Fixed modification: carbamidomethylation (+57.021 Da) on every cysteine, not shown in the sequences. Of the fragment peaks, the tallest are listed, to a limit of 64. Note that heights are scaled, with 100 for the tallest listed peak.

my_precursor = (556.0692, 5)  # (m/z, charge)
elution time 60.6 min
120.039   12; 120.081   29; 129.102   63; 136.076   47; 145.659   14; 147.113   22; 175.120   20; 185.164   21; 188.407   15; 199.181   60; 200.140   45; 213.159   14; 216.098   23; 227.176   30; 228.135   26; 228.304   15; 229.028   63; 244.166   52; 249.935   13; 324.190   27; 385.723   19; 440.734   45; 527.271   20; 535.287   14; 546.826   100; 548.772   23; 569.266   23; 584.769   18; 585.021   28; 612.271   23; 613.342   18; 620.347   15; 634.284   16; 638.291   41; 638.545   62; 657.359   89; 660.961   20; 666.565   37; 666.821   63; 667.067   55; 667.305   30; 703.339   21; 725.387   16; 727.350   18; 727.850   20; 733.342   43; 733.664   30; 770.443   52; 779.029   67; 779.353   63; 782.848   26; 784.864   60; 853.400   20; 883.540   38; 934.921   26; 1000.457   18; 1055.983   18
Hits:
#1 LLSQHSIEYHDDELSELRGESYR (99%)
Error: -0.1 ppm; Explained intensity: 28%; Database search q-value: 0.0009; Residues whose order the peaks leave open: S3-Q4, I7-E8, D12-L14, S15-E16, L17-Y22
Fragment ions: 175.120 = y1 | 440.734 = y7(2+) | 548.772 = y9(2+) | 727.350 = y12(2+) | 784.864 = y13(2+) | 853.400 = y14(2+) | 569.266 = y14(3+) | 934.921 = y15(2+) | 1055.983 = y17(2+) | 733.342 = y18(3+) | 779.029 = y19(3+) | 227.176 = b2 | 527.271 = b9-H2O(2+) | 199.181 = a2 | 136.076 = Imm-Y | 727.850 = y12(2+) isotope

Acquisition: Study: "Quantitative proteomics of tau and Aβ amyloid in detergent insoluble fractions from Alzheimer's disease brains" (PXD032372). The sample comes from Homo sapiens. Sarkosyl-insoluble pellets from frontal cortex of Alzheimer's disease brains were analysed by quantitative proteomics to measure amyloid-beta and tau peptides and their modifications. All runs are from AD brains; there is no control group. Experimental condition: material: frontal cortex; clinical group: Alzheimer's disease. The proteins had been digested by trypsin. The instrument in this experiment was Orbitrap Eclipse; ions were fragmented by HCD.